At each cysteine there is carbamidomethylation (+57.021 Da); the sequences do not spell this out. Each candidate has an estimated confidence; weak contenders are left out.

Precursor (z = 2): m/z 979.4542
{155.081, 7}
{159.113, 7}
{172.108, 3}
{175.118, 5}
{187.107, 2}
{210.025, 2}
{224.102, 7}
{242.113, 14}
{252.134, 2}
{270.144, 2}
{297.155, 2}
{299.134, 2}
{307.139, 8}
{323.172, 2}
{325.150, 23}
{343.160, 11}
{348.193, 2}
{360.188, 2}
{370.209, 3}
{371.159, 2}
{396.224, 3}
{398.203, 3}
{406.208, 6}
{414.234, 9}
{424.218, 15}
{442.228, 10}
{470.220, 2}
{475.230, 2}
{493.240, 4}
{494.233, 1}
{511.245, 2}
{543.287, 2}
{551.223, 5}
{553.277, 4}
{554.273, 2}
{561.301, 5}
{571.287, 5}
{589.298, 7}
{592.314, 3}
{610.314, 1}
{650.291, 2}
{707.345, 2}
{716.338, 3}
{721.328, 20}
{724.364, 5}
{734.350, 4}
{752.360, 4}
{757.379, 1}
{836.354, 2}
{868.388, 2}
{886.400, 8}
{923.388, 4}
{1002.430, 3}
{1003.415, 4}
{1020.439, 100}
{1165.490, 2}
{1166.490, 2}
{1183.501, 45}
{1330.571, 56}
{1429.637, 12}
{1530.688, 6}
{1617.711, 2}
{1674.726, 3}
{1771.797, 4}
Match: SVPGSTVFYPSDAVSCER
Posterior probability: 99%
Theoretical neutral mass: 1956.8887 Da
Mass error: +2.6 ppm
Intensity explained: 73%
Bonds covered: 14 of 17
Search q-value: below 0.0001
Precursor neutral mass: 1956.894 Da
Order taken from the database: S1-V2, S15-E17
Annotated peaks: internal-PG 155.081, a2 159.113, y1 175.118, b2 187.107, internal-PGS-H2O 224.102, internal-PGS 242.113, b4-H2O 323.172, internal-PGST 343.160, internal-TVF 348.193, internal-PGSTV 442.228, internal-PSDAV 470.220, b6-H2O 511.245, y4 551.223, internal-PGSTVF 589.298, b7-H2O 610.314, y5 650.291, y6 721.328, b8-H2O 757.379, y7 836.354, y16^2 886.400, y8 923.388, y9-H2O 1002.430, y9-NH3 1003.415, y9 1020.439, y10-H2O 1165.490, y10-H2O 13C 1166.490, y10 1183.501, y11 1330.571, y12 1429.637, y13 1530.688, y14 1617.711, y15 1674.726, y16 1771.797

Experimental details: Source species: Dreissena polymorpha. Peptides were generated by digestion with trypsin. The instrument was Q Exactive HF.